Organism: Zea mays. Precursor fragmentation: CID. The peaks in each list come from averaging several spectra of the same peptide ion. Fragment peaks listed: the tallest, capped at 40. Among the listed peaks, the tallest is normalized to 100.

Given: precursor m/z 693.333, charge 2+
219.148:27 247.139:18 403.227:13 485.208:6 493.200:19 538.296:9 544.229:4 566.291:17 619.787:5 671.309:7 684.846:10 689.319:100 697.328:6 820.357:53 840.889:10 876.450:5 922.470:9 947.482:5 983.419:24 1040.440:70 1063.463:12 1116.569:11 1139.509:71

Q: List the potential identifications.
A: FVVGYMPVC[+57.0215]GEK (99%)

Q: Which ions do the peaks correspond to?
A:
689.32 y6
1139.51 y10
1040.44 y9
820.36 y7
219.15 a2
983.42 y8
493.20 y4
247.14 b2
566.29 b5
403.23 b4
538.30 a5
671.31 y6-H2O
697.33 b6
619.79 y11²⁺

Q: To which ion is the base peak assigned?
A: m/z 689.319 is due to y6, that is, the last 6 residues (PVCGEK), charge 1+.

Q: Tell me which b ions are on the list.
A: b2, b4, b5 and b6.

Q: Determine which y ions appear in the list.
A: y4, y6, y7, y8, y9, y10 and y11.

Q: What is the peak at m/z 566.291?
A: mz=566.291; ion=b5; description=the first 5 residues (FVVGY), charge 1+